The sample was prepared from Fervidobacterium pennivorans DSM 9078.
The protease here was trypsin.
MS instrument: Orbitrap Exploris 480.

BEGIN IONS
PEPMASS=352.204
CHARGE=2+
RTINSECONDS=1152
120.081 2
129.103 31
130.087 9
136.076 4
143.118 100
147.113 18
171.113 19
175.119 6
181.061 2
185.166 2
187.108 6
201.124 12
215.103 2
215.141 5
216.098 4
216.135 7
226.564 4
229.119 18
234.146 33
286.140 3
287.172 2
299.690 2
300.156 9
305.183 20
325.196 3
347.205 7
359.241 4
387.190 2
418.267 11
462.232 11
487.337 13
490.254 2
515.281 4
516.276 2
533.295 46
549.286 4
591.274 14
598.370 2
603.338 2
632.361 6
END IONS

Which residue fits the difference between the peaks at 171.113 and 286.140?
Subtraction gives 115.027, which matches the residue mass of aspartate (D) (115.027).

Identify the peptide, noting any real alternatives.
- AVDLASK (high)

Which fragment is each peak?
147.113 y1+
234.146 y2+
305.183 y3+
418.267 y4+
533.295 y5+
632.361 y6+
171.113 b2+
286.140 b3+
129.103 y1-H2O+
130.087 y1-NH3+
216.135 y2-H2O+
287.172 y3-H2O+
201.124 y4-NH3++
515.281 y5-H2O+
143.118 a2+
187.108 internal VD-CO
215.103 internal VD
229.119 internal DL
300.156 internal DLA
387.190 internal DLAS

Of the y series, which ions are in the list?
y1, y2, y3, y4, y5 and y6.

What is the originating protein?
Coenzyme A biosynthesis bifunctional protein CoaBC (coaBC, H9UDH5), residues 16 to 22.